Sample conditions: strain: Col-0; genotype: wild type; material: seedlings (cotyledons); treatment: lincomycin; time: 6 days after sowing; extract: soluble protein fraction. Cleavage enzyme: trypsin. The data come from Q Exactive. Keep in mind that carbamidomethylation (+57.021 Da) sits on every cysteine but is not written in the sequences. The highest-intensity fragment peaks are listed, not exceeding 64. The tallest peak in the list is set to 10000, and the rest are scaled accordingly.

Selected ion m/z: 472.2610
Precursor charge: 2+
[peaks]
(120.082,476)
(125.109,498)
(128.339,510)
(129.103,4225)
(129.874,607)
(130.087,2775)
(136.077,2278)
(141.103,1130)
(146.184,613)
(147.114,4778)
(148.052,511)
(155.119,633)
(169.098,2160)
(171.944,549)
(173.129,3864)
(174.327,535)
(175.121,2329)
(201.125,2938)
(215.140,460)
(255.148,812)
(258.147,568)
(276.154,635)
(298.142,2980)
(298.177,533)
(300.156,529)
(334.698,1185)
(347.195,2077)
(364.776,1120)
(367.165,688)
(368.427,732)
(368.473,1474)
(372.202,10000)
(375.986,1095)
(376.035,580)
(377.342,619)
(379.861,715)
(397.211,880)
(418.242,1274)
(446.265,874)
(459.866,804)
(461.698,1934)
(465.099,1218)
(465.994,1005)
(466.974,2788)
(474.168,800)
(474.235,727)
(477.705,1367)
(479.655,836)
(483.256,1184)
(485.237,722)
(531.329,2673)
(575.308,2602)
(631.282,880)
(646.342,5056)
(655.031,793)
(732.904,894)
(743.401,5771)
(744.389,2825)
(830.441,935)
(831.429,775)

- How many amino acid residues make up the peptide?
  The peptide has 9 residues.

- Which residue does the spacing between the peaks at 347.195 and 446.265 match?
  A gap of 99.070 fits valine (V), residue mass 99.068.

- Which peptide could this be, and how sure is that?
  LSPAEVAEK
Assignment confidence: confident, 99%

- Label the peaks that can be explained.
  y1-H2O at 129.103, y1-NH3 at 130.087, internal-PA-CO at 141.103, y1 at 147.114, internal-PA at 169.098, a2 at 173.129, b2 at 201.125, y2-H2O at 258.147, y2 at 276.154, internal-PAE at 298.142, b3 at 298.177, internal-AEV at 300.156, y3 at 347.195, y7++ at 372.202, internal-PAEV at 397.211, y4 at 446.265, y5 at 575.308, y6 at 646.342, y7 at 743.401, y8 at 830.441

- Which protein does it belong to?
  Glutamine-dependent NAD(+) synthetase (At1g55090, Q9C723), residues 626 to 634.

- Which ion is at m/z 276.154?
  The signal at m/z 276.154 corresponds to y2, namely the last 2 residues (EK), charge 1+.

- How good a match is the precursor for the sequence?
  The m/z should be 472.2584 in theory, so the error is +5.5 ppm.

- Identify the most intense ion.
  The ion y7++ gives the peak at m/z 372.202; it corresponds to the last 7 residues (PAEVAEK), charge 2+.